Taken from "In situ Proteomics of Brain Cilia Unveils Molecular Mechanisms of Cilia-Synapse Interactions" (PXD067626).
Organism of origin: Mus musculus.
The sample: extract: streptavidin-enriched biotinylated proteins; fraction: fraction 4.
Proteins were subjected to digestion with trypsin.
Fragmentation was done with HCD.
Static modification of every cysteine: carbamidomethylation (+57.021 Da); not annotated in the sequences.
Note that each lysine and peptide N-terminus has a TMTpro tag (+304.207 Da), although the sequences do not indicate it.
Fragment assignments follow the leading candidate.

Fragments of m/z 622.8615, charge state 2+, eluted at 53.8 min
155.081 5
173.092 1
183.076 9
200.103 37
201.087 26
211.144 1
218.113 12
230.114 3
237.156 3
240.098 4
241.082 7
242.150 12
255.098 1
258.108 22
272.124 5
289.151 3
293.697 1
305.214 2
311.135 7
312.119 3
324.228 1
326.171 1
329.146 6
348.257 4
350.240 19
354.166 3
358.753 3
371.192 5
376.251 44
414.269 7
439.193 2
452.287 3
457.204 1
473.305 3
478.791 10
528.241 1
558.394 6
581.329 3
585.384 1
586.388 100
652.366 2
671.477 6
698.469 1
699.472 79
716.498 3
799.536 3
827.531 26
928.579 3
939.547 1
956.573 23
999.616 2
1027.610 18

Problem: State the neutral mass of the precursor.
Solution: It is 1243.708 Da, since (m/z − 1.00728) × 2 gives that value.

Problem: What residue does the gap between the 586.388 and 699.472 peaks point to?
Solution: That is a gap of 113.084, so it matches leucine or isoleucine (L/I) (residue mass 113.084).

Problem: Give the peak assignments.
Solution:
- y(2)+ +QA, 218.113
- y(3)+ +A, 289.151
- b(1)+ +A, 376.251
- b(2)+ +P, 473.305
- b(3)+ +L, 586.388
- b(4)+ +L, 699.472
- b(5)+ +Q, 827.531
- b(6)+ +E, 956.573
- b(7)+ +A, 1027.610
- y(2)-H2O+, 200.103
- y(2)-NH3+, 201.087
- y(3)-NH3+, 272.124
- y(5)-H2O+, 528.241
- b(6)-NH3+, 939.547
- a(1)+, 348.257
- a(3)+, 558.394
- a(4)+, 671.477
- a(5)+, 799.536
- a(6)+, 928.579
- a(7)+, 999.616
- internal PL, 211.144
- internal QE-CO, 230.114
- internal QE-H2O, 240.098
- internal LQ, 242.150
- internal QE, 258.108
- internal QEA-H2O, 311.135
- internal PLL, 324.228
- internal QEA, 329.146
- internal LQE, 371.192
- internal PLLQ, 452.287
- internal QEAQ, 457.204
- internal PLLQE, 581.329
- internal PLLQEA, 652.366
- cleaved tag, 305.214

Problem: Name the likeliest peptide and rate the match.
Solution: APLLQEAQA
Confidence: near certain

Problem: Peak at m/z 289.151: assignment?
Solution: Peak m/z 289.151 -> y(3)+: the last 3 residues (AQA), charge 1+.

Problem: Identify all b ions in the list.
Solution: b1, b2, b3, b4, b5, b6 and b7.